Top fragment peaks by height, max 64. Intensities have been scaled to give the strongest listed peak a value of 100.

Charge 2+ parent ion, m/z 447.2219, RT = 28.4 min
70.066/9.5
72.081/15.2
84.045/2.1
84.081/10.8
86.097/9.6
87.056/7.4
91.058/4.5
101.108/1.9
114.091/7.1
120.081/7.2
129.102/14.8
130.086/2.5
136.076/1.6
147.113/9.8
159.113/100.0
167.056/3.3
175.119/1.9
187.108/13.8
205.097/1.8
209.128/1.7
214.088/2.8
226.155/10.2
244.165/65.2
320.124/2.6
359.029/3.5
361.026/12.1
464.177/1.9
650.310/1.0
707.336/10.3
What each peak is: 147.113 [y1 +K]; 244.165 [y2 +P]; 650.310 [y6]; 707.336 [y7 +G]; 187.108 [b2 +SV]; 129.102 [y1-H2O]; 130.086 [y1-NH3]; 226.155 [y2-H2O]; 159.113 [a2]; 205.097 [internal GF]; 320.124 [internal GFD]; 70.066 [imm(P)]; 72.081 [imm(V)]; 84.081 [imm(K-NH3)]; 101.108 [imm(K)]; 120.081 [imm(F)]
Putative peptide: SVGSGFDPK
Probability correct: 0.99
PTMs: none | Theoretical neutral mass: 892.4290 Da | Share of listed intensity explained: 82% | Backbone bonds with an ion: 4 of 8 | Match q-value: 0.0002 | Protein: aldehyde dehydrogenase (NAD(+)) (DPMN_103504, A0A9D4HA63) | Residues: 350-358 | Neutral mass: 892.429 Da | Residues the ladder does not order: S1-V2, S4-D7

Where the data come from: In terms of species, the sample is from Dreissena polymorpha. Enzyme used for proteolysis: trypsin. The instrument in this experiment was Q Exactive HF.